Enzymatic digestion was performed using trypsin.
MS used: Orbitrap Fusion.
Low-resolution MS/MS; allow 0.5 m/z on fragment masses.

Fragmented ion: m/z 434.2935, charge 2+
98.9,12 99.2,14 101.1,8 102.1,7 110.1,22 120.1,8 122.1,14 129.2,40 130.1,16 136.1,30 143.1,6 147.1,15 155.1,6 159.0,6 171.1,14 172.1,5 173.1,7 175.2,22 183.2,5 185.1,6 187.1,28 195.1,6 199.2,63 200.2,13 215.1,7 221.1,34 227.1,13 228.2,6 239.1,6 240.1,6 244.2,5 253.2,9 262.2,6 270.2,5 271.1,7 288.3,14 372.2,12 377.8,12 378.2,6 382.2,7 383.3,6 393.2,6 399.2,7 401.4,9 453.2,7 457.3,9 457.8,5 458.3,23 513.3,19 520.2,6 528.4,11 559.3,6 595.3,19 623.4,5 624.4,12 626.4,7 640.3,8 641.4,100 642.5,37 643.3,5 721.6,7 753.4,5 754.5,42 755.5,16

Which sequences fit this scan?
IIIRPQK (very high, 99%)

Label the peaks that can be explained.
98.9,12 [unknown] 99.2,14 [unknown] 101.1,8 [unknown] 102.1,7 [unknown] 110.1,22 [unknown] 120.1,8 [unknown] 122.1,14 [unknown] 129.2,40 [y1-H2O] 130.1,16 [unknown] 136.1,30 [unknown] 143.1,6 [unknown] 147.1,15 [y1] 155.1,6 [unknown] 159.0,6 [unknown] 171.1,14 [unknown] 172.1,5 [unknown] 173.1,7 [unknown] 175.2,22 [unknown] 183.2,5 [unknown] 185.1,6 [unknown] 187.1,28 [unknown] 195.1,6 [unknown] 199.2,63 [a2] 200.2,13 [unknown] 215.1,7 [unknown] 221.1,34 [unknown] 227.1,13 [b2] 228.2,6 [unknown] 239.1,6 [unknown] 240.1,6 [unknown] 244.2,5 [unknown] 253.2,9 [unknown] 262.2,6 [unknown] 270.2,5 [unknown] 271.1,7 [unknown] 288.3,14 [unknown] 372.2,12 [y3] 377.8,12 [y6++] 378.2,6 [unknown] 382.2,7 [unknown] 383.3,6 [unknown] 393.2,6 [unknown] 399.2,7 [unknown] 401.4,9 [unknown] 453.2,7 [unknown] 457.3,9 [unknown] 457.8,5 [unknown] 458.3,23 [unknown] 513.3,19 [unknown] 520.2,6 [unknown] 528.4,11 [y4] 559.3,6 [unknown] 595.3,19 [unknown] 623.4,5 [unknown] 624.4,12 [y5-NH3] 626.4,7 [unknown] 640.3,8 [unknown] 641.4,100 [y5] 642.5,37 [y5 13C] 643.3,5 [unknown] 721.6,7 [b6] 753.4,5 [unknown] 754.5,42 [y6] 755.5,16 [y6 13C]

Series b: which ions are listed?
b2 and b6.

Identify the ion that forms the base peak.
The ion y5 gives the peak at m/z 641.4; it corresponds to the last 5 residues (IRPQK), charge 1+.

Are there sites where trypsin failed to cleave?
No.

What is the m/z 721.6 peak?
m/z 721.6 is b6: the first 6 residues (IIIRPQ), charge 1+.